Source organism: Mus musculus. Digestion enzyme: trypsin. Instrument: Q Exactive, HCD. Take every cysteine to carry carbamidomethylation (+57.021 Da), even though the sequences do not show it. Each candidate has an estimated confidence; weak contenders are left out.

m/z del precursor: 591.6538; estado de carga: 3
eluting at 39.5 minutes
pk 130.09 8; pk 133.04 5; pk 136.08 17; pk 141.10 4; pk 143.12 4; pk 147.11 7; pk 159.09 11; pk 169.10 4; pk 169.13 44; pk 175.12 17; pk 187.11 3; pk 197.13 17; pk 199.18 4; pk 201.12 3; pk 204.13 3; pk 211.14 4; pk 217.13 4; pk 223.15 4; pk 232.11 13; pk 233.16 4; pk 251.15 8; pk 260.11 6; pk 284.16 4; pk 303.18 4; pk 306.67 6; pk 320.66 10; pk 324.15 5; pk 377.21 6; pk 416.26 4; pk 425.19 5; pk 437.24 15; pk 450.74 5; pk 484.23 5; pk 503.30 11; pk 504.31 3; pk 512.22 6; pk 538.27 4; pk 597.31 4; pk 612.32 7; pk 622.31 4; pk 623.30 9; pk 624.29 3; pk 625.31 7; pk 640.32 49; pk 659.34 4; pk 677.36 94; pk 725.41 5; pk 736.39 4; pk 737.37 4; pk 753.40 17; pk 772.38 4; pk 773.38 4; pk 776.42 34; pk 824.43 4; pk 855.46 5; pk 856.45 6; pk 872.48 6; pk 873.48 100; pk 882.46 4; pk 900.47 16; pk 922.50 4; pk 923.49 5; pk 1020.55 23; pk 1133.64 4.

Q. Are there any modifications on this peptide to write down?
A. No reportable modification.

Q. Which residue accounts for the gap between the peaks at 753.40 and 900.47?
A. Measured gap 147.07 versus residue mass 147.07: a match to phenylalanine (F).

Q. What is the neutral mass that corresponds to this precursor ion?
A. Multiplying (m/z − 1.00728) by 3 gives a neutral mass of 1771.940 Da.

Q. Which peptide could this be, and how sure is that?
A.
- KSTWHIFPVSSSIQR | near certain, 99%

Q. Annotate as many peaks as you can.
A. 159.09 W immonium, 169.10 VS-H2O internal, 169.13 PV-CO internal, 175.12 y_1, 187.11 VS internal, 197.13 PV internal, 201.12 SI internal, 223.15 HI-CO internal, 251.15 HI internal, 284.16 PVS internal, 303.18 y_2, 320.66 b_5²⁺, 324.15 WH internal, 377.21 b_6²⁺, 416.26 y_3, 425.19 TWH internal, 437.24 y_8²⁺, 450.74 b_7²⁺, 503.30 y_4, 512.22 STWH internal, 538.27 TWHI internal, 612.32 a_5, 622.31 b_5-H2O, 640.32 b_5, 677.36 y_6, 725.41 a_6, 753.40 b_6, 776.42 y_7, 856.45 y_8-NH3, 872.48 a_7, 873.48 y_8, 882.46 b_7-H2O, 900.47 b_7, 1020.55 y_9, 1133.64 y_10